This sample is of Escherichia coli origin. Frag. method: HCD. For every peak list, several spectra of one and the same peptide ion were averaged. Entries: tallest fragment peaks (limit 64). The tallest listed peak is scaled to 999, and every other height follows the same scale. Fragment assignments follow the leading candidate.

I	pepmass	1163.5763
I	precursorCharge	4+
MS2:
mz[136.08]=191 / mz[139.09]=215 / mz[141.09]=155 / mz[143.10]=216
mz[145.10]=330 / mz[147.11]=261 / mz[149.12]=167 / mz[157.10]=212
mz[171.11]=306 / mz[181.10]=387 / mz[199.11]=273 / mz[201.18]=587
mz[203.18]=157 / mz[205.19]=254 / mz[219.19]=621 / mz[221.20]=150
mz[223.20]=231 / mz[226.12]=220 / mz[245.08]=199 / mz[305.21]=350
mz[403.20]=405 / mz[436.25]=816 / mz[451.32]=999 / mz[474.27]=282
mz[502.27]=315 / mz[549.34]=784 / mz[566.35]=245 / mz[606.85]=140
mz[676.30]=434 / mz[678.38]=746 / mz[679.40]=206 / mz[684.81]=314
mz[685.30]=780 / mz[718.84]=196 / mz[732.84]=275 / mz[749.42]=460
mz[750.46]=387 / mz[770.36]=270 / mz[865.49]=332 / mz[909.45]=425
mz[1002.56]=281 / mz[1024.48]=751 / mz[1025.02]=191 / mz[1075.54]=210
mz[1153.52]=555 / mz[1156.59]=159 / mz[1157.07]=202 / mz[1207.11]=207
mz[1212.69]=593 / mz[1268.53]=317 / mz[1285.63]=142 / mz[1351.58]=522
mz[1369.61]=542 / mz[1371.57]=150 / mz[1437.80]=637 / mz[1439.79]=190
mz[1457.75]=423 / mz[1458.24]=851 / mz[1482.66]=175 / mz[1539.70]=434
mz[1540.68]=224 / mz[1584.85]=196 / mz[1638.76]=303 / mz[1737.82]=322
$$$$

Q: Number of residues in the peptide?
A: It contains 36 residues.

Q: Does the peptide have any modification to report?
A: Yes, this peptide has an iTRAQ 8-plex tag on the N-terminus, carbamidomethylation on C5, deamidation on N8 and an iTRAQ 8-plex tag on K36.

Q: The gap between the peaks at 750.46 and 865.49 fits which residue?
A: A difference of 115.03 is observed; it matches aspartate (D), residue mass 115.03.

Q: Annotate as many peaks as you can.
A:
mz,ion
451.32,y1 +K(itraq8)
566.35,y2 +D
750.46,y4 +AL
865.49,y5 +D
1002.56,y6 +H
1212.69,y8 +PL
606.85,y8++
1437.80,y10 +PQ
1584.85,y11 +F
1156.59,y17++
1207.11,y18++ +T
1457.75,y23++
436.25,b1 +(itraq8)-M
549.34,b2 +I
678.38,b3 +E
749.42,b4 +A
909.45,b5 +C(cam)
1024.48,b6 +D
1153.52,b7 +E
1268.53,b8 +N(deam)
1369.61,b9 +T
1482.66,b10 +I
1539.70,b11 +G
1638.76,b12 +V
1737.82,b13 +V
1351.58,b9-H2O
157.10,int(GV)
171.11,int(IG)
181.10,int(PT-H2O)
199.11,int(PT)
226.12,int(PQ)
245.08,int(DE)
403.20,int(PTFG)
502.27,int(PTFGV)
136.08,imm(Y)
305.21,cleaved tag
1157.07,y17++ 13C
1458.24,y23++ 13C
1540.68,b11 13C

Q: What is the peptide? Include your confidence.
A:
- (itraq8)-MIEAC(cam)DEN(deam)TIGVVPTFGVTYTGNYEFPQPLHDALDK(itraq8) (almost certain)

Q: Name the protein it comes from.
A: Glutamate decarboxylase alpha (gadA, P69908), residues 194 to 229; the same sequence is also encoded elsewhere (other genes: 1).

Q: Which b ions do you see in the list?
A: b1, b2, b3, b4, b5, b6, b7, b8, b9, b10, b11, b12 and b13.

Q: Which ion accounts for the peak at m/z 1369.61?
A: The peak at m/z 1369.61 is the ion b9, which here means the first 9 residues (MIEACDENT), charge 1+.

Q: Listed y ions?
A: y1, y2, y4, y5, y6, y8, y10, y11, y17, y18 and y23.